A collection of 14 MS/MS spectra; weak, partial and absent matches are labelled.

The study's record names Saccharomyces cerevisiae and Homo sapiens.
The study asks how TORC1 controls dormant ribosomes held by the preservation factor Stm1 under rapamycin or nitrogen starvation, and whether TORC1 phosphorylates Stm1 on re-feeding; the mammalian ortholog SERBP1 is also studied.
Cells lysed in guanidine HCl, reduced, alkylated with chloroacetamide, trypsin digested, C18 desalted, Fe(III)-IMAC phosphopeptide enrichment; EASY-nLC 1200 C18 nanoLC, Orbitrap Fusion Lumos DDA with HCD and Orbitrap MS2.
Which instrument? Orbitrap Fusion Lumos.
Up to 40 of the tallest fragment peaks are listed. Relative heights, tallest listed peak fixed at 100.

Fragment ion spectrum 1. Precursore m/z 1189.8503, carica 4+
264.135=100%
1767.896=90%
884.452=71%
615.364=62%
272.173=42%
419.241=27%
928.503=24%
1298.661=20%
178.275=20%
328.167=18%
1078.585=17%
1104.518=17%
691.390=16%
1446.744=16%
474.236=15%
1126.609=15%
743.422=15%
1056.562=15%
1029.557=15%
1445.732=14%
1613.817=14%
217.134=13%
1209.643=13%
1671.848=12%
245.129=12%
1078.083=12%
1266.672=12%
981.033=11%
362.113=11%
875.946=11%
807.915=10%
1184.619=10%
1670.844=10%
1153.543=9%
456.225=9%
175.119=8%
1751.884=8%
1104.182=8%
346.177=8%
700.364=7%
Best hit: no reliable match

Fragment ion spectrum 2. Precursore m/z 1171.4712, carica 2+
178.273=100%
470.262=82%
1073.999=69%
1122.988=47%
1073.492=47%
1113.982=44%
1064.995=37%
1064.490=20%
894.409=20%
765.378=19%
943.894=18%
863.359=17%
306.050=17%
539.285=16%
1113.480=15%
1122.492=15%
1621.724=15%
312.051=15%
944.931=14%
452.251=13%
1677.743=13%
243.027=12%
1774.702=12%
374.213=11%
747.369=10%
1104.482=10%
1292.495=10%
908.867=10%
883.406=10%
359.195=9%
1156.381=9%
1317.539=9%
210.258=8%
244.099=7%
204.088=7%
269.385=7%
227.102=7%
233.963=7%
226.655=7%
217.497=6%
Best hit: unidentified

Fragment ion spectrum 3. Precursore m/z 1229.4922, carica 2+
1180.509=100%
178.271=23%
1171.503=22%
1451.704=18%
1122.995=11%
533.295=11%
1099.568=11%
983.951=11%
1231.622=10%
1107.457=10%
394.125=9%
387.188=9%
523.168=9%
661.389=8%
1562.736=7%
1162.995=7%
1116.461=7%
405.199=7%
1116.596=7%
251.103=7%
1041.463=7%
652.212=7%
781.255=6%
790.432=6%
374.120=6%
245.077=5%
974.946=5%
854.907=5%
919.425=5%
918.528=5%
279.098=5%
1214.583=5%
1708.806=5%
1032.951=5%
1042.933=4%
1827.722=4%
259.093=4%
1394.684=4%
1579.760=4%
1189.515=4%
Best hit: DYDEEEQGYDS(ph)EKEKKEEK [confident, 99%]
Fragment assignments:
- 245.077: int(DE)
- 251.103: a2
- 259.093: int(EE)
- 279.098: b2
- 374.120: int(DEE)
- 387.188: y3-H2O
- 394.125: b3
- 405.199: y3
- 523.168: b4
- 533.295: y4
- 652.212: b5
- 661.389: y5
- 781.255: b6
- 790.432: y6
- 854.907: y14-H3PO4++
- 918.528: y7
- 919.425: y15-H3PO4++
- 983.951: y16-H3PO4++
- 1041.463: y17-H3PO4++
- 1042.933: b17-H3PO4++
- 1107.457: b18-H3PO4++
- 1116.596: y9-H3PO4
- 1122.995: y18-H3PO4++
- 1180.509: precursor-H3PO4++
- 1231.622: y10-H3PO4
- 1394.684: y11-H3PO4
- 1451.704: y12-H3PO4
- 1579.760: y13-H3PO4
- 1708.806: y14-H3PO4
- 1827.722: b15-H3PO4

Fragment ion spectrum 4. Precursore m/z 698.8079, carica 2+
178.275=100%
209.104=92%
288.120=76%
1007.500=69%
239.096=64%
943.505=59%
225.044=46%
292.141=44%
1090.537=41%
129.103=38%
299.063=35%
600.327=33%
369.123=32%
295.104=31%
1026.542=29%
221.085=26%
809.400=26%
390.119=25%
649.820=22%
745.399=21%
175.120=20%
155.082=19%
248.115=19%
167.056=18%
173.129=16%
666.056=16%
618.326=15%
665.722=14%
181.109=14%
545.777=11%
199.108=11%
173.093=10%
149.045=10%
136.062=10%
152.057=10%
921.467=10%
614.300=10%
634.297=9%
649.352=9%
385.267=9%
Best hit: no reliable match

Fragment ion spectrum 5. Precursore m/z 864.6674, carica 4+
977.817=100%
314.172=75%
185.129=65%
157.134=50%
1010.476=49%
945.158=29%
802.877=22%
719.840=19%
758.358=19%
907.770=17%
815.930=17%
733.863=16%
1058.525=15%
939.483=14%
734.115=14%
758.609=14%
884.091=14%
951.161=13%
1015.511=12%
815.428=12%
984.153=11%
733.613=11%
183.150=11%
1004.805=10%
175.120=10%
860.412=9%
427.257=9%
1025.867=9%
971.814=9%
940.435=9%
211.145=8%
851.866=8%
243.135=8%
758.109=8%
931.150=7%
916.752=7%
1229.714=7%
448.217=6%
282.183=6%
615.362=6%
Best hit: unassigned

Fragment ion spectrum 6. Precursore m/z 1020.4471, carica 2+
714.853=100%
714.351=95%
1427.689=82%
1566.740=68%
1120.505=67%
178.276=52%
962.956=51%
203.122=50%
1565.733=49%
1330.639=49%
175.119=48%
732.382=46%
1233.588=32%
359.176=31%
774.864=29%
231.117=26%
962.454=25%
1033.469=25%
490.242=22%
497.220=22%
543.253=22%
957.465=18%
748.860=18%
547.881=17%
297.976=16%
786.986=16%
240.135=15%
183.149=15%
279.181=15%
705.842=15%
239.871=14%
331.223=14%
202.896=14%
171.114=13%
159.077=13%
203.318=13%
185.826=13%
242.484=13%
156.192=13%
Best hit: MVQSS(ph)PPISGEDNKWER [fairly confident, 95%] or MVQS(ph)SPPISGEDNKWER [doubtful, 5%]
Fragment assignments (best match):
- 175.119: y1
- 203.122: a2
- 231.117: b2
- 359.176: b3
- 490.242: y3
- 705.842: y12-NH3++
- 714.351: y12++
- 714.853: y12++ iso1
- 732.382: y5
- 748.860: y13-H3PO4++
- 1033.469: y8
- 1120.505: y9
- 1233.588: y10
- 1330.639: y11
- 1427.689: y12

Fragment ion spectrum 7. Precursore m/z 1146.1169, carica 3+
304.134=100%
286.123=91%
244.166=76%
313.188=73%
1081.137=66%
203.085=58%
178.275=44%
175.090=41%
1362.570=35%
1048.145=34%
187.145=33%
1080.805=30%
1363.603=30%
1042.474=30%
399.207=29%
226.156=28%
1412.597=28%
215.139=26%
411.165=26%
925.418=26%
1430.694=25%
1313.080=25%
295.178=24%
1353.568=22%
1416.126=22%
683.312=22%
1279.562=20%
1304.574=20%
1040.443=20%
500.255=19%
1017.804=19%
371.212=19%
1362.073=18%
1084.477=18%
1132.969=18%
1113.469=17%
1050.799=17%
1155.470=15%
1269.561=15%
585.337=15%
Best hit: unidentified

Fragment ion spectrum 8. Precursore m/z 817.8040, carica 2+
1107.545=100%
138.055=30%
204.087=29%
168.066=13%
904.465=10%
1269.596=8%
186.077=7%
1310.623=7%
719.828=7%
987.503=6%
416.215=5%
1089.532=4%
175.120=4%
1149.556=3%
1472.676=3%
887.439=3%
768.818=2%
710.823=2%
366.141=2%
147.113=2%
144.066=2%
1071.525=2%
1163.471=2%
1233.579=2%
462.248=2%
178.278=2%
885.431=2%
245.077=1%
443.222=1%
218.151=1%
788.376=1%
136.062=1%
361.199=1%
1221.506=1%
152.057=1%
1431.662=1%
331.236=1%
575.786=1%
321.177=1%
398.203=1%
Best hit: no confident match

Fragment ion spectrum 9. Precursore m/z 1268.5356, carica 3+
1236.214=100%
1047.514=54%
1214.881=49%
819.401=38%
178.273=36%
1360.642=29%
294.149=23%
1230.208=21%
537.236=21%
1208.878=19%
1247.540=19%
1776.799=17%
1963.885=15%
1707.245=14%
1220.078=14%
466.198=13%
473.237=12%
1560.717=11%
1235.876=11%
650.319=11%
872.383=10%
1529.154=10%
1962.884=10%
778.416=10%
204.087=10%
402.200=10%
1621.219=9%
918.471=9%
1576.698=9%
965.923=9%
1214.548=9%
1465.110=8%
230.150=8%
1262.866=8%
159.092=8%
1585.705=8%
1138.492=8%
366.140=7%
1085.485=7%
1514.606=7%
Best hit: unidentified

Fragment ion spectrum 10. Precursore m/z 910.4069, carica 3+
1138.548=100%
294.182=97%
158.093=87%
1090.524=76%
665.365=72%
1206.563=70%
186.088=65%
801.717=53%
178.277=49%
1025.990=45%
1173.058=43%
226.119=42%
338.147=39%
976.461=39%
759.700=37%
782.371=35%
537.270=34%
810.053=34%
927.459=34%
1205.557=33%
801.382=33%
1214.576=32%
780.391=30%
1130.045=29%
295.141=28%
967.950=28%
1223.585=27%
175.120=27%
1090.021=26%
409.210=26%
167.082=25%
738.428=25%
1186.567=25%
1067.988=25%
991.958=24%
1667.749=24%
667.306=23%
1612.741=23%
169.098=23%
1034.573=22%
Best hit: NATS(ph)PQVQRPSFMDYFDKQDFK [confident, 98%]
Fragment assignments:
- 158.093: a2
- 186.088: b2
- 226.119: int(PQ)
- 294.182: y2
- 409.210: y3
- 537.270: y4
- 665.365: y5
- 780.391: y6
- 927.459: y7
- 967.950: y15-NH3++
- 976.461: y15++
- 1025.990: y16++
- 1090.021: y17++
- 1090.524: y8
- 1130.045: y18-NH3++
- 1138.548: y18++
- 1173.058: y19-H3PO4++
- 1205.557: y9
- 1223.585: y20-H3PO4++
- 1667.749: y13

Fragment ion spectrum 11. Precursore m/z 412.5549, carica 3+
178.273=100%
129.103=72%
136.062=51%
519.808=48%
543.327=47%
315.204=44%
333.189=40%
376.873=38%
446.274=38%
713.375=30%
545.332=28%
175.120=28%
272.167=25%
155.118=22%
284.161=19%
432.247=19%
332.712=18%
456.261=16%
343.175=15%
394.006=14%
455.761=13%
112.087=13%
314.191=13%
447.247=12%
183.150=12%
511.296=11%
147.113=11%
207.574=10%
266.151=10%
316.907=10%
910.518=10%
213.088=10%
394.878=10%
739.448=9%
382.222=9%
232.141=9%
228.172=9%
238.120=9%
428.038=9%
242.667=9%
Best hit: VKGNLT(ph)PLTGR [confident, 99%]
Fragment assignments:
- 112.087: immonium R-NH3
- 175.120: y1
- 228.172: b2
- 232.141: y2
- 272.167: y5++
- 333.189: y3
- 446.274: y4
- 455.761: y9-H3PO4++
- 519.808: y10-H3PO4++
- 543.327: y5
- 739.448: y7-H3PO4
- 910.518: y9-H3PO4

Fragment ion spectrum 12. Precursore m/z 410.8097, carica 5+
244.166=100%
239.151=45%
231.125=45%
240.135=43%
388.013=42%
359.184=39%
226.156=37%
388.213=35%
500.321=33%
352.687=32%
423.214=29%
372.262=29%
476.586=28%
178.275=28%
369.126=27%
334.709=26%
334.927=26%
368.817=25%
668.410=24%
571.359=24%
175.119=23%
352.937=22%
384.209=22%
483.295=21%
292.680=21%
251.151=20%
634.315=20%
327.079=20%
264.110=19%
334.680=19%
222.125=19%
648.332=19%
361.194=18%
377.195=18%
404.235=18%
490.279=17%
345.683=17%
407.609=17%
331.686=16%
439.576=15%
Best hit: unknown

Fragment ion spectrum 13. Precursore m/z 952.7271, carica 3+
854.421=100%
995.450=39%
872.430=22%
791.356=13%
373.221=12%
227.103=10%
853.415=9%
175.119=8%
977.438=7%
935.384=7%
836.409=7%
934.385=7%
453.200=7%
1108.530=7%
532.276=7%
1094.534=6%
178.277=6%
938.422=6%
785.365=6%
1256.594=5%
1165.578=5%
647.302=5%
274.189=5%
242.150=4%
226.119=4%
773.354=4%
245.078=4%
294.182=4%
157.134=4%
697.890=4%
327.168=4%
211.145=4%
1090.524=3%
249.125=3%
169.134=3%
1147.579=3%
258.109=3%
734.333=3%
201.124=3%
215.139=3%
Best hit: no peptide assigned

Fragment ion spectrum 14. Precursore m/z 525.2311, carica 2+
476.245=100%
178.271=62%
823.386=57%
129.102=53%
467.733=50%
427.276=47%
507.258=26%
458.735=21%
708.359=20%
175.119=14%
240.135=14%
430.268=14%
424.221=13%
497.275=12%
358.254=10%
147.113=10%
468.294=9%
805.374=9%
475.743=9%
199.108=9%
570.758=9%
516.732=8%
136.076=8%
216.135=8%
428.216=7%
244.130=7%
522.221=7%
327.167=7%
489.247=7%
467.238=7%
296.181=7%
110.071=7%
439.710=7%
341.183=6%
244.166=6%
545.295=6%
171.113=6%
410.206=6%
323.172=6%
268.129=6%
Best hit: no peptide assigned